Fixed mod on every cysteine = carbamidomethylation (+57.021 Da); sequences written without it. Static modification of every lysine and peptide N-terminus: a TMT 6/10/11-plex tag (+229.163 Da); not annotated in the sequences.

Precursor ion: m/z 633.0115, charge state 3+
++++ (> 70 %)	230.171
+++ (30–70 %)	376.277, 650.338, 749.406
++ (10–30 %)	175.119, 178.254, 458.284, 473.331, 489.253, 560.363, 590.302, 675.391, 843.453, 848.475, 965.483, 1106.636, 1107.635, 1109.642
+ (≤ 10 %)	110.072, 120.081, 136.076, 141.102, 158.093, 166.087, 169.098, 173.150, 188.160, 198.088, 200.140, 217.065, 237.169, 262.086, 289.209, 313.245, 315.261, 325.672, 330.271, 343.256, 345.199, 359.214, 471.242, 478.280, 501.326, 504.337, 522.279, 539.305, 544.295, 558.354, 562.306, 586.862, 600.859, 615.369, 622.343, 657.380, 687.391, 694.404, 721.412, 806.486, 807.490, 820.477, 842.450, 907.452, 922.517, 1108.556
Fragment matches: y1 at 376.28 | y2 at 473.33 | y2²⁺ at 237.17 | y3 at 560.36 | y4 at 675.39 | b1 at 359.21 | b2 at 522.28 | b3 at 650.34 | b4 at 749.41 | b5 at 848.48 | y4-H2O at 657.38 | a3 at 622.34 | a4 at 721.41 | a5 at 820.48 | imm. Y at 136.08 | cleaved tag at 230.17
Leading candidate: EYQVVM(ox)NIDSPK, confident, 99%
Calculated monoisotopic mass: 1896.0068 Da; Mass error: +3.1 ppm; Backbone bonds with an ion: 9 of 11; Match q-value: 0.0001; Source protein: TPM domain-containing protein (Dhaf_0875, B8FX52); Residues: 171-182; Measured neutral mass: 1896.013 Da; Residues whose order the peaks leave open: M6-I8

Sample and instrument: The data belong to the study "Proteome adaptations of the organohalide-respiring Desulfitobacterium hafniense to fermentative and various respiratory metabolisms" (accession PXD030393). Organism: Desulfitobacterium hafniense DCB-2. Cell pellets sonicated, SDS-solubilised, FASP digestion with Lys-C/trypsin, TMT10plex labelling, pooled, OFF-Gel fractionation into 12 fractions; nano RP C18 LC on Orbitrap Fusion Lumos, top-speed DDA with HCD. Enzyme: trypsin. Run on Orbitrap Fusion Lumos, fragmented with HCD.